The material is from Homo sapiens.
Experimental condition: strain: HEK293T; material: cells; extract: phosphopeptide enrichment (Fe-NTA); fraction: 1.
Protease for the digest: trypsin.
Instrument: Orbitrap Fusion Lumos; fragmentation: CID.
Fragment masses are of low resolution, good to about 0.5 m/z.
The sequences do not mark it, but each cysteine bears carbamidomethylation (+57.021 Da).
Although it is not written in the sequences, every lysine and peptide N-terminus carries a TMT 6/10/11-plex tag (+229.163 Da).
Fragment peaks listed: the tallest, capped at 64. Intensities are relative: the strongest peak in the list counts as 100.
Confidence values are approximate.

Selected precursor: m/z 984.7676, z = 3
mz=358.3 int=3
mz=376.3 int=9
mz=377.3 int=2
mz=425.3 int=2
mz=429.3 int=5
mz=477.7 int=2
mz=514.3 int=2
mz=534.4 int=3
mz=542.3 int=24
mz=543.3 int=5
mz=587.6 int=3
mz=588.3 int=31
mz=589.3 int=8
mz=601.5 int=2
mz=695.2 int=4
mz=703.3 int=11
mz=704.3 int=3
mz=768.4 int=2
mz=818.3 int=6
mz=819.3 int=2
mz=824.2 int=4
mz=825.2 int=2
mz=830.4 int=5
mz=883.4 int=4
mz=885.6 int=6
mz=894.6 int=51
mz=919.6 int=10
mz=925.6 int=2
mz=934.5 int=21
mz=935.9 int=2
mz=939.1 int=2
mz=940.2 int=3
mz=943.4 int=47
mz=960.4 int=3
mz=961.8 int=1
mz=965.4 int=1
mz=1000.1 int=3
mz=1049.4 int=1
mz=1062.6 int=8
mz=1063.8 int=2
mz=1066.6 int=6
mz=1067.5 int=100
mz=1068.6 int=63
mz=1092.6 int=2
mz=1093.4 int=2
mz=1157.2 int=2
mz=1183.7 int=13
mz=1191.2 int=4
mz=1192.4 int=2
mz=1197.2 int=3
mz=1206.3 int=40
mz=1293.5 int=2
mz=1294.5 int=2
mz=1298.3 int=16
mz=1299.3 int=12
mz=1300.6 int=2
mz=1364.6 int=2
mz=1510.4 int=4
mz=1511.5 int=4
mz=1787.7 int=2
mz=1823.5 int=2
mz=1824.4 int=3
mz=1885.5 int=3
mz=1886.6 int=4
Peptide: QAIPEDAIPEES[Phospho]GDEDEDDPDK
ID confidence: 0.99
Modifications: phosphorylation on S12 | Formula: C114[13C]8H189N26[15N]2O54P | Backbone bonds with an ion: 14 of 21 | Protein match: Histone deacetylase 1 (HDAC1, Q13547) | Location: 382-403 | Taxon: Homo sapiens | Observed mass: 2951.281 Da | Specificity: one end was not made by the enzyme
Fragment matches:
ion	m/z
y1	376.3
y1 13C	377.3
b2	429.3
b3	542.3
b3 13C	543.3
y3	588.3
y3 13C	589.3
y4	703.3
y4 13C	704.3
b5	768.4
y5	818.3
y5 13C	819.3
b13^2	824.2
y12^2	830.4
b6	883.4
y13^2 or y14-98^2	894.6
y14-18^2	934.5
y14^2	943.4
y15^2	1000.1
y7	1062.6
y7 13C	1063.8
b8	1067.5
b8 13C	1068.6
y19^2	1206.3
b10	1293.5
b10 13C	1294.5
y21^2	1298.3
y14-98	1787.7
y14	1885.5
y14 13C	1886.6